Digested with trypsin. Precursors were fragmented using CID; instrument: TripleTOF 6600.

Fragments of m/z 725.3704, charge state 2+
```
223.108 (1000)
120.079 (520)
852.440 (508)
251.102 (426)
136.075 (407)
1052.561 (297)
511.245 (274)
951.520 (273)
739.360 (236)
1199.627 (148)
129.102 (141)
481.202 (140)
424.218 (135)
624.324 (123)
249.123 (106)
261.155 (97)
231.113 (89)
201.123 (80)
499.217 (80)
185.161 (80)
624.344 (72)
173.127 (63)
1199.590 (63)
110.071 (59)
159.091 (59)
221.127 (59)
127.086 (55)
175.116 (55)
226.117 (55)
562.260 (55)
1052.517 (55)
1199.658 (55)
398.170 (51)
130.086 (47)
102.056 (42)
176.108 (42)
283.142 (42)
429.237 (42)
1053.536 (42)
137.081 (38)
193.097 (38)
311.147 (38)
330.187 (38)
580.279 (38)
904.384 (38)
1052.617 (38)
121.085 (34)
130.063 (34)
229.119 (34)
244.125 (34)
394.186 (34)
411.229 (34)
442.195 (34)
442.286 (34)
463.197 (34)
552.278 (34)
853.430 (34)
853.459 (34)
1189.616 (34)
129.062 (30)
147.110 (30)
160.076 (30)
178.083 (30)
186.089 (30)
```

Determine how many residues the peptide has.
Number of residues: 12.

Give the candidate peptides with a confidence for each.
{"SYFTVLDLSYNK": "99%"}

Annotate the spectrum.
a2 at 223.108, F immonium at 120.079, y7 at 852.440, b2 at 251.102, Y immonium at 136.075, y9 at 1052.561, y4 at 511.245, y8 at 951.520, y6 at 739.360, y10 at 1199.627, y1-H2O at 129.102, b4-H2O at 481.202, y3 at 424.218, internal FT at 249.123, y2 at 261.155, internal FT-H2O at 231.113, internal TV at 201.123, b4 at 499.217, internal TV-CO at 173.127, internal FT-CO at 221.127, b3 at 398.170, y1-NH3 at 130.086, internal TVLD at 429.237, b5-H2O at 580.279, internal LD at 229.119, y2-NH3 at 244.125, y1 at 147.110

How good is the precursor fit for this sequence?
The calculated m/z is 725.3666, so the error is +5.2 ppm.